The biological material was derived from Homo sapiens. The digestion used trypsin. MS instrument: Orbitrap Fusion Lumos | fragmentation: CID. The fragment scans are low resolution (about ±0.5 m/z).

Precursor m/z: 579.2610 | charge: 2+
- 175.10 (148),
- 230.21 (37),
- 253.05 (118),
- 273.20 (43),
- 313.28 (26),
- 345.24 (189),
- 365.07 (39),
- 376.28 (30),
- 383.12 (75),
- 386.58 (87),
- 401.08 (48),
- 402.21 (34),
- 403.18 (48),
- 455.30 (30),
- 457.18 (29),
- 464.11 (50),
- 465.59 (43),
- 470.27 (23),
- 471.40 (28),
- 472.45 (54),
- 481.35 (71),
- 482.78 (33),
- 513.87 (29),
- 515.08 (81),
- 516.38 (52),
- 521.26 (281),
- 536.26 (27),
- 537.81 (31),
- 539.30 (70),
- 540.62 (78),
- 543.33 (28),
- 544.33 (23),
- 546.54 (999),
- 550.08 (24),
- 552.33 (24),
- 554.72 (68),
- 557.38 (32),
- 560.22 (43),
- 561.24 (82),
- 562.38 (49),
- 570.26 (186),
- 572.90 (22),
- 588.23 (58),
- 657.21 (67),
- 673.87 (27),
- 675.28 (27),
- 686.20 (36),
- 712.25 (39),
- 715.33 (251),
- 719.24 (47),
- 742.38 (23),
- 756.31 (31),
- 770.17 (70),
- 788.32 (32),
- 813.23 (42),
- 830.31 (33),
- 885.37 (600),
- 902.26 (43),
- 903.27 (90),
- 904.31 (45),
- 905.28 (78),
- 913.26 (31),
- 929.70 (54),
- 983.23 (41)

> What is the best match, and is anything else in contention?
(tmt)-DGWS(ph)LDR [0.99]

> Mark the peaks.
m/z 175.10: y1
m/z 403.18: y3
m/z 756.31: y5
m/z 345.24: b1
m/z 588.23: b3
m/z 273.20: y2-17
m/z 552.33: y4-18
m/z 715.33: y6-98
m/z 657.21: b4-98
m/z 885.37: b6-98
m/z 560.22: a3

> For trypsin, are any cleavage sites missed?
Zero.

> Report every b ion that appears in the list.
b1 and b3.